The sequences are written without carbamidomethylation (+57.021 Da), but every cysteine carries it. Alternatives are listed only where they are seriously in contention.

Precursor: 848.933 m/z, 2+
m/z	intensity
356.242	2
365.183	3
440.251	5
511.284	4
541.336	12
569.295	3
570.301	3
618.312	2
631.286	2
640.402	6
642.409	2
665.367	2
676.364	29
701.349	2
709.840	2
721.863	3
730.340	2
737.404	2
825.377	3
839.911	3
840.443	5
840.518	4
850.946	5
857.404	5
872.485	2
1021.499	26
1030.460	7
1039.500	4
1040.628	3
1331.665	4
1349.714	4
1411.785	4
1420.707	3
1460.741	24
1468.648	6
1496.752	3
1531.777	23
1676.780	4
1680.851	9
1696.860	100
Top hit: ISSDLDGHPVPK[hydroxyisobutyryl]QAF
Match confidence: probable
PTMs: hydroxyisobutyrylation on K12; Explained intensity: 66%; Bond coverage: 6 of 14; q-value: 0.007; Protein match: Transketolase (Tkt, P40142); Protein positions: 103-117; Species: Mus musculus; Neutral mass: 1695.851 Da; Order not fixed by the main ion series: I1-S2, S3-H8, P9-V10, P11-K12
Explained peaks:
| m/z | ion |
|---|---|
| 1696.860 | precursor |
| 676.364 | y(5) |
| 1021.499 | b(10) |
| 1460.741 | b(13) |
| 1531.777 | b(14) |
| 440.251 | PK[hydroxyisobutyryl]Q internal |
| 1496.752 | y(13) |
| 365.183 | y(3) |
| 721.863 | b(13)-H2O^2+ |
| 825.377 | b(8) |
| 872.485 | y(7) |

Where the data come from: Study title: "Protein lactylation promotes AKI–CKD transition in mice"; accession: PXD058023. The sample under study is from Mus musculus. Sample details: material: kidney. Digestion enzyme: trypsin. Acquisition instrument: timsTOF Pro. Fragment m/z values are singly charged equivalents where a charge could be assigned, and as recorded otherwise.